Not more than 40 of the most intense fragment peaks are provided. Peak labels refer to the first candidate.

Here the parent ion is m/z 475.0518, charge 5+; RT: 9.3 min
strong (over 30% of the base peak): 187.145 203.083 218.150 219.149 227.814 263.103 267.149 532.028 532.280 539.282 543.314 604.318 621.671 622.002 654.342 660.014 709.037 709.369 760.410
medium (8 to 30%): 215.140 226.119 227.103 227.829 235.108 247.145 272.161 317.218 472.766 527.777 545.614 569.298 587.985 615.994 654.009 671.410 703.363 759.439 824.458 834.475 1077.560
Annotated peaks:
  218.15 y2
  219.15 a2
  227.10 internal PE
  235.11 internal FD-CO
  247.15 b2
  263.10 internal FD
  272.16 y5^2
  317.22 y3
  472.77 y8-H2O^2
  539.28 y9^2
  543.31 y5
  587.99 y15^3
  621.67 y16^3
  622.00 y16^3 iso1
  660.01 y17^3
  671.41 y6
  709.04 y18^3
  709.37 y18^3 iso1
  760.41 y13^2
  824.46 y14^2
  834.48 y7
  1077.56 y9
Top hit: VFFDTNKSNIKDQYKPEVAK
Posterior probability: 0.99
Modified residues: none
Precursor mass error: +0.3 ppm
Intensity explained: 61%
Bonds covered: 12 of 19
Order not shown by the fragments: V1-F2, S8-K11, D12-Q13, P16-E17, A19-K20

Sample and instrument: The digest was prepared with trypsin. Mass spectrometer: Orbitrap Exploris 240.